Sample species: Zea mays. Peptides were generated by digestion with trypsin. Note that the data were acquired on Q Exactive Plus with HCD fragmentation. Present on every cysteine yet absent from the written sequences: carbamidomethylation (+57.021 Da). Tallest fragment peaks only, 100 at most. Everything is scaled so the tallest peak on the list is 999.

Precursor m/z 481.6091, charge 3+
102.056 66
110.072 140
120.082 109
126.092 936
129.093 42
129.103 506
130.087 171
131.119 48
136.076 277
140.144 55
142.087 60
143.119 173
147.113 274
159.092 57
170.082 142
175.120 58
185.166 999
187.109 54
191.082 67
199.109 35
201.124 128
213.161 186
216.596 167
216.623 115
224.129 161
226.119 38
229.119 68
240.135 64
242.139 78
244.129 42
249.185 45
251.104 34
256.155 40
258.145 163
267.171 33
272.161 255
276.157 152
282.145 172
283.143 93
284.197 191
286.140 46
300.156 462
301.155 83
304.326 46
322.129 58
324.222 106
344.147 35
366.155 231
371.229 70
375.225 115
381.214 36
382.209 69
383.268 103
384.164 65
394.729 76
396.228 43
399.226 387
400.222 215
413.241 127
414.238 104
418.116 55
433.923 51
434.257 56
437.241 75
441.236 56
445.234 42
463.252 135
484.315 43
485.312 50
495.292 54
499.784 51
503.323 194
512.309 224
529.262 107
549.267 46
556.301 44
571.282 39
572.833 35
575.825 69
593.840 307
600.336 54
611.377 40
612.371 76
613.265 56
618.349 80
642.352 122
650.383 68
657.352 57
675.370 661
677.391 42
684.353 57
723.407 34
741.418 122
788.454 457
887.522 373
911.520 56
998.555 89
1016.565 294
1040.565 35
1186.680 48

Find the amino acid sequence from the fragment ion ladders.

A precursor at m/z 481.6091 with charge 3+ means a neutral mass of 1441.805 Da.

y ladder, read from the C-terminal end, beginning with water plus a proton (19.018):
y1 147.113: +128.095 = K
y2 276.157: +129.044 = E
y3 375.225: +99.068 = V
y4 503.323: +128.098 = K
y5 618.349: +115.026 = D
y6 675.370: +57.021 = G
y7 788.454: +113.084 = L/I
y8 887.522: +99.068 = V
y9 1016.565: +129.043 = E
Mass difference, last y ion to MH+: 426.25 = an unread stretch

Reading from the N-terminal end, the b series starts at a proton (1.007):
b2 213.161: +212.154 = possibly L/I + V
b 556.301: +343.140 = an unread stretch

The complement of y 1016.565 lies 214.09 from b 213.161: possibly D + V

That gives (212.154 Da)(214.09 Da)EVLGDKVEK; these steps do not settle the rest. Any L could be I.

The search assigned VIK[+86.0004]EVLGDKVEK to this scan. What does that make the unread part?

The gap of 212.154 is VI, calculated 212.152.
The gap of 214.09 is K[+86.0004], calculated 214.095.
Its calculated mass is 1441.803 Da, and the precursor gives 1441.805.

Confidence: 0.99
Peak assignments: y1 +K 147.11, y2 +E 276.16, y3 +V 375.23, y4 +K 503.32, y5 +D 618.35, y6 +G 675.37, y7 +L 788.45, y7 2+ 394.73, y8 +V 887.52, y9 +E 1016.57, b2 +VI 213.16, b4 +K[+86.0004]E 556.30, b7 2+ +VLG 413.24, y1-H2O 129.10, y1-NH3 130.09, y2-H2O 258.15, y4-H2O 485.31, y5-H2O 600.34, y9-H2O 998.56, y9-H2O 2+ 499.78, b10-NH3 2+ 575.83, a2 185.17, internal LGD 286.14, internal GDK 301.16, internal EVLG 399.23, internal GDKV 400.22, internal LGDK 414.24, imm E 102.06